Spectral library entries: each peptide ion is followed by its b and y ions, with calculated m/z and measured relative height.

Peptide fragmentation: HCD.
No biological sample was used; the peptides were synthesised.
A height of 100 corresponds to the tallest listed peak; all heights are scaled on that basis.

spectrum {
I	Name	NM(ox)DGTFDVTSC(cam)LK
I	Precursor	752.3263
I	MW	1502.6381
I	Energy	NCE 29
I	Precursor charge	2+
#mz, Rel. Int. (%), assignment
147.11, 34, y1
260.20, 19, y2
262.09, 100, b2
377.11, 28, b3
434.13, 9, b4
485.24, 2, y8(2+)
535.18, 9, b5
695.30, 10, y12(2+)
822.40, 58, y7
969.47, 63, y8
1070.52, 22, y9
1127.54, 52, y10
1242.57, 88, y11
}

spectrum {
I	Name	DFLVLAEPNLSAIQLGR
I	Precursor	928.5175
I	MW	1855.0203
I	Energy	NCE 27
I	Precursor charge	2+
#mz, Rel. Int. (%), assignment
175.12, 13, y1
263.10, 32, b2
376.19, 63, b3
475.26, 36, b4
588.34, 10, b5
659.38, 17, b6
788.42, 11, b7
1068.62, 100, y10
1197.66, 28, y11
1268.70, 44, y12
1381.78, 23, y13
}

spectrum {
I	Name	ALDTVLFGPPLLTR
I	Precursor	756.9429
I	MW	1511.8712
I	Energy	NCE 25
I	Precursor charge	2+
#mz, Rel. Int. (%), assignment
175.12, 2, y1
185.13, 5, b2
276.17, 4, y2
300.16, 8, b3
377.23, 1, y7(2+)
389.25, 3, y3
401.20, 17, b4
450.77, 1, y8(2+)
500.27, 37, b5
502.33, 1, y4
507.31, 1, y9(2+)
556.84, 1, y10(2+)
599.39, 2, y5
607.37, 1, y11(2+)
613.36, 20, b6
664.88, 1, y12(2+)
696.44, 68, y6
753.46, 100, y7
760.42, 12, b7
817.45, 9, b8
900.53, 65, y8
914.50, 1, b9
1013.61, 57, y9
1112.68, 6, y10
1124.64, 1, b11
1213.73, 2, y11
1237.72, 1, b12
1328.76, 2, y12
1338.77, 1, b13
}

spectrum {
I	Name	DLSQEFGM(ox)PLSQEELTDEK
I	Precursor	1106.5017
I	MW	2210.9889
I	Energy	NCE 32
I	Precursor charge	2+
#mz, Rel. Int. (%), assignment
147.11, 6, y1
229.12, 28, b2
276.16, 19, y2
316.15, 7, b3
391.18, 18, y3
444.21, 6, b4
492.23, 31, y4
573.25, 20, b5
605.31, 25, y5
644.82, 4, y11(2+)
720.32, 3, b6
734.36, 23, y6
777.34, 9, b7
863.40, 17, y7
924.38, 6, b8
991.46, 8, y8
992.45, 4, y17(2+)
1078.49, 39, y9
1191.57, 4, y10
1288.63, 100, y11
1435.66, 4, y12
1492.68, 12, y13
1639.75, 7, y14
1768.79, 2, y15
}

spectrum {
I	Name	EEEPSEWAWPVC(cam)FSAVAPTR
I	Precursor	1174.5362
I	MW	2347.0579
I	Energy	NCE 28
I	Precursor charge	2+
#mz, Rel. Int. (%), assignment
175.12, 5, y1
373.22, 16, y3
388.14, 2, b3
444.26, 20, y4
543.32, 2, y5
614.36, 2, y6
701.26, 4, b6
701.39, 5, y7
848.46, 2, y8
887.34, 7, b7
958.38, 18, b8
980.97, 14, y17(2+)
1008.49, 8, y9
1107.56, 2, y10
1144.46, 17, b9
1204.61, 100, y11
1390.69, 25, y12
1461.73, 16, y13
1647.81, 5, y14
}

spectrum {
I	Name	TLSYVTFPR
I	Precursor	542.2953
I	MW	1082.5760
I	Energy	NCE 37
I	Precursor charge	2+
#mz, Rel. Int. (%), assignment
175.12, 5, y1
215.14, 28, b2
272.17, 12, y2
302.17, 6, b3
419.24, 11, y3
465.23, 1, b4
520.29, 37, y4
564.30, 1, b5
619.36, 34, y5
782.42, 23, y6
869.45, 100, y7
982.54, 2, y8
}

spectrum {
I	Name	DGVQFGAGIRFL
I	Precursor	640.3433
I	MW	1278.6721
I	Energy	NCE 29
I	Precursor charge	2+
#mz, Rel. Int. (%), assignment
132.10, 2, y1
173.06, 7, b2
272.12, 42, b3
279.17, 7, y2
338.71, 1, y6(2+)
367.22, 1, y7(2+)
400.18, 21, b4
435.27, 26, y3
440.76, 1, y8(2+)
501.26, 3, b10(2+)
504.78, 8, y9(2+)
547.25, 10, b5
548.36, 7, y4
554.32, 1, y10(2+)
574.80, 1, b11(2+)
604.27, 3, b6
605.38, 43, y5
675.31, 3, b7
676.41, 19, y6
732.33, 2, b8
733.44, 100, y7
845.42, 1, b9
880.50, 85, y8
1001.52, 5, b10
1008.56, 30, y9
1107.63, 1, y10
1148.58, 1, b11
}

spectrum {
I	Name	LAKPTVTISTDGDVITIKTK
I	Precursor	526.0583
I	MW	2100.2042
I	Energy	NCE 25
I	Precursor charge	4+
#mz, Rel. Int. (%), assignment
147.11, 9, y1
185.13, 6, b2
248.16, 3, y2
305.70, 3, b6(2+)
313.22, 2, b3
352.24, 3, y6(2+)
356.22, 8, b7(2+)
376.26, 6, y3
426.57, 4, y12(3+)
456.28, 5, b9(2+)
464.26, 3, y13(3+)
487.80, 6, y9(2+)
489.34, 4, y4
511.32, 3, b5
545.31, 14, y10(2+)
590.39, 13, y5
595.83, 24, y11(2+)
610.39, 19, b6
639.35, 100, y12(2+)
650.34, 3, b13(2+)
695.89, 25, y13(2+)
703.47, 11, y6
711.44, 34, b7
746.42, 13, y14(2+)
802.54, 4, y7
824.52, 7, b8
974.59, 3, y9
1089.61, 3, y10
}

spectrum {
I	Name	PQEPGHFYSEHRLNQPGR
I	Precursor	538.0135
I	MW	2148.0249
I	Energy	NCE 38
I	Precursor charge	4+
#mz, Rel. Int. (%), assignment
175.12, 25, y1
226.12, 35, b2
232.14, 2, y2
323.65, 19, b6(2+)
329.19, 22, y3
355.16, 22, b3
397.19, 5, b7(2+)
420.74, 2, y7(2+)
457.25, 7, y4
489.27, 66, y8(2+)
509.24, 22, b5
547.61, 12, y13(3+)
553.79, 7, y9(2+)
566.61, 6, y14(3+)
571.29, 13, y5
597.31, 48, y10(2+)
598.96, 17, y15(3+)
646.29, 13, b6
678.84, 100, y11(2+)
684.38, 20, y6
752.38, 100, y12(2+)
820.91, 10, y13(2+)
849.42, 19, y14(2+)
897.94, 35, y15(2+)
}

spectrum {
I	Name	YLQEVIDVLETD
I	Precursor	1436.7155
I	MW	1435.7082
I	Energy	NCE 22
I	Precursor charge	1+
#mz, Rel. Int. (%), assignment
534.26, 5, b4
633.32, 15, b5
746.41, 31, b6
804.40, 11, y7
861.44, 34, b7
960.50, 100, b8
1073.59, 64, b9
1202.63, 61, b10
1303.68, 26, b11
}

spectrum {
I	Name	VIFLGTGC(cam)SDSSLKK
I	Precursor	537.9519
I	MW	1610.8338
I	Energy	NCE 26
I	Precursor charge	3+
#mz, Rel. Int. (%), assignment
147.11, 3, y1
213.16, 20, b2
275.21, 1, y2
360.23, 6, b3
388.29, 1, y3
462.73, 1, y8(2+)
473.31, 1, b4
475.32, 1, y4
491.24, 2, y9(2+)
541.76, 4, y10(2+)
562.36, 2, y5
570.27, 33, y11(2+)
626.81, 21, y12(2+)
700.35, 100, y13(2+)
756.89, 9, y14(2+)
764.41, 2, y7
924.45, 2, y8
981.47, 6, y9
1082.51, 1, y10
1139.54, 10, y11
}

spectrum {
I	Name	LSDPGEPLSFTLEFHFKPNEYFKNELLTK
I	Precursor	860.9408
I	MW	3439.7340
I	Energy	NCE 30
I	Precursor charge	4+
#mz, Rel. Int. (%), assignment
147.11, 30, y1
201.12, 50, b2
248.16, 36, y2
316.15, 30, b3
361.24, 19, y3
474.33, 18, y4
599.27, 42, b6
685.69, 16, y16(3+)
717.41, 29, y6
748.39, 55, y12(2+)
800.09, 12, y19(3+)
812.44, 27, y13(2+)
845.51, 17, y7
878.12, 25, y21(3+)
885.97, 14, y14(2+)
915.81, 17, y22(3+)
948.17, 100, y23(3+)
954.50, 15, y15(2+)
992.58, 23, y8
1028.04, 37, y16(2+)
1042.54, 26, y26(3+)
1092.56, 23, y17(2+)
1149.10, 24, y18(2+)
1155.64, 12, y9
1199.63, 34, y19(2+)
1273.16, 23, y20(2+)
1284.68, 12, y10
1316.68, 50, y21(2+)
1373.22, 11, y22(2+)
1495.78, 42, y12
1623.87, 15, y13
}

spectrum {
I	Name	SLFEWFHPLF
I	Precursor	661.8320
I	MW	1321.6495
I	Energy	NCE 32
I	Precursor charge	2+
#mz, Rel. Int. (%), assignment
166.09, 90, y1
201.12, 100, b2
279.17, 27, y2
348.19, 32, b3
376.22, 51, y3
477.23, 10, b4
513.28, 32, y4
660.35, 22, y5
846.43, 54, y6
975.47, 51, y7
1122.54, 51, y8
}